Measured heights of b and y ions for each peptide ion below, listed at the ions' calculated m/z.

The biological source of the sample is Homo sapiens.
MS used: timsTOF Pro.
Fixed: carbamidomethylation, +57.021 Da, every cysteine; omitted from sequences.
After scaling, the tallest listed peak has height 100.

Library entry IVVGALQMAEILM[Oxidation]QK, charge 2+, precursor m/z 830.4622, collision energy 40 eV
213.16=92 b2
312.23=49 b3
369.25=54 b4
422.21=43 y3
440.29=88 b5
535.29=75 y4
553.37=96 b6
648.37=48 y5
681.43=26 b7
777.42=79 y6
812.47=47 b8
848.45=52 y7
883.51=30 b9
979.50=23 y8
1012.55=100 b10
1107.55=37 y9
1125.63=34 b11
1220.64=42 y10
1348.70=12 y12

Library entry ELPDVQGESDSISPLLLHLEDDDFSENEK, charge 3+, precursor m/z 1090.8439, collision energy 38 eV
390.20=58 y3
455.21=46 b4
554.28=58 b5
682.34=50 b6
739.36=8 b7
795.85=100 y13^2+
868.37=24 y7
957.46=41 y16^2+
983.40=39 y8
1000.98=44 y17^2+
1022.53=43 b19^2+
1098.42=59 y9
1101.03=67 y19^2+
1158.55=44 y20^2+
1202.06=37 y21^2+
1227.46=41 y10
1266.58=19 y22^2+
1295.10=75 y23^2+
1359.12=44 y24^2+
1441.17=9 b26^2+

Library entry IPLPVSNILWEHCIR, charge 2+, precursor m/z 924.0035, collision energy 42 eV
211.14=84 b2
288.20=64 y2
324.23=59 b3
421.28=67 b4
448.23=27 y3
520.35=67 b5
585.29=73 y4
714.34=60 y5
721.42=33 b7
834.51=67 b8
900.41=32 y6
947.59=57 b9
1013.50=73 y7
1426.73=14 y11
1523.78=100 y12

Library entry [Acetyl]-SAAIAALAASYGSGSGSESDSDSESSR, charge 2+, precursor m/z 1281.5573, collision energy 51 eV
349.18=36 y3
385.21=30 b4
456.25=47 b5
527.28=100 b6
565.26=33 y5
640.37=29 b7
711.40=19 b8
767.32=59 y7
782.44=54 b9
882.34=39 y8
969.38=34 y9
1089.56=15 b12
1329.50=31 y13
1386.53=17 y14

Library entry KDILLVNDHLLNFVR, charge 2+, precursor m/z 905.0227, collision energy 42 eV
274.19=58 y2
357.21=38 b3
421.26=29 y3
470.30=38 b4
535.30=27 y4
583.38=75 b5
648.38=31 y5
682.45=100 b6
761.47=49 y6
796.49=13 b7
898.53=31 y7
911.52=30 b8
1013.55=28 y8
1048.58=6 b9
1127.60=51 y9
1161.66=17 b10
1226.66=29 y10
1339.75=6 y11
1452.83=25 y12

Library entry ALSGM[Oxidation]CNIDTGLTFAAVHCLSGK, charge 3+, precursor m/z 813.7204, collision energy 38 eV
291.17=61 y3
329.18=100 b4
400.71=59 y7^2+
404.25=7 y4
436.23=51 y8^2+
471.74=25 y9^2+
476.22=40 b5
545.28=50 y10^2+
564.28=69 y5
595.80=44 y11^2+
636.25=38 b6
680.86=76 y13^2+
701.34=59 y6
731.38=39 y14^2+
750.29=31 b7
788.89=47 y15^2+
800.41=40 y7
845.44=21 y16^2+
863.38=17 b8
871.45=44 y8
902.46=54 y17^2+
942.48=34 y9
982.47=56 y18^2+
1055.99=35 y19^2+
1079.45=38 b10
1084.50=22 y20^2+
1089.55=21 y10
1128.02=38 y21^2+
1136.47=35 b11
1184.56=18 y22^2+
1190.60=35 y11

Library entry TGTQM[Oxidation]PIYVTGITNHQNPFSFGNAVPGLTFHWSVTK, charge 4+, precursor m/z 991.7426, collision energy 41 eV
388.18=24 b4
434.26=14 y4
535.22=19 b5
620.34=27 y5
632.27=8 b6
636.84=100 y11^2+
686.37=13 y12^2+
745.35=12 b7
757.40=20 y6
879.93=16 b16^2+
904.47=8 y7
908.42=4 b8
936.95=17 b17^2+
998.01=20 y18^2+
1005.52=6 y8
1007.49=25 b9
1046.54=20 y19^2+
1059.01=3 b19^2+
1102.53=28 b20^2+
1103.56=8 y20^2+
1118.60=7 y9
1175.62=13 y10
1176.06=9 b21^2+
1204.57=19 b22^2+
1261.59=17 b23^2+
1272.67=22 y11
1297.11=18 b24^2+
1346.64=16 b25^2+
1556.82=20 y14
1613.84=8 y15

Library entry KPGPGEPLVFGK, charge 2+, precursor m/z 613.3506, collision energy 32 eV
204.13=100 y2
226.15=79 b2
283.18=21 b3
351.20=22 y3
450.27=49 y4
566.29=58 b6
660.41=10 y6
663.35=11 b7
776.43=55 b8
789.45=32 y7
846.47=11 y8
875.50=65 b9
943.52=25 y9
1000.55=91 y10
1022.57=36 b10
1079.59=10 b11
1097.60=89 y11

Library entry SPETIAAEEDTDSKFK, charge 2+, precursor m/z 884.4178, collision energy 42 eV
294.18=37 y2
314.13=35 b3
415.18=47 b4
422.28=39 y3
509.31=21 y4
528.27=34 b5
599.30=100 b6
624.34=25 y5
670.34=27 b7
725.38=28 y6
799.38=18 b8
840.41=14 y7
928.43=6 b9
969.45=30 y8
1043.45=26 b10
1098.49=24 y9
1169.53=42 y10
1240.57=22 y11
1259.53=6 b12
1346.56=6 b13
1353.65=14 y12

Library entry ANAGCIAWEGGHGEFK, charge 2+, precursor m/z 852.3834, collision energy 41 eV
294.18=46 y2
314.15=69 b4
480.25=28 y4
587.26=65 b6
617.30=28 y5
658.30=59 b7
674.33=58 y6
731.35=100 y7
844.38=52 b8
860.39=92 y8
1046.47=36 y9
1087.46=12 b11
1117.51=34 y10
1230.59=54 y11
1390.62=11 y12
1410.59=9 b14

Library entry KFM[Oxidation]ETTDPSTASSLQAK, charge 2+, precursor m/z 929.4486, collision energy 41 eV
346.21=58 y3
459.29=74 y4
552.25=65 b4
633.36=28 y6
704.39=66 y7
754.34=85 b6
869.37=31 b7
989.53=100 y10
1205.60=55 y12

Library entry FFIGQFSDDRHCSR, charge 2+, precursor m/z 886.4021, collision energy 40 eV
295.14=60 b2
408.23=31 b3
422.18=39 y3
559.24=66 y4
593.31=35 b5
715.34=94 y5
827.41=39 b7
830.37=56 y6
942.44=42 b8
945.40=47 y7
1032.43=58 y8
1057.46=24 b9
1213.56=100 b10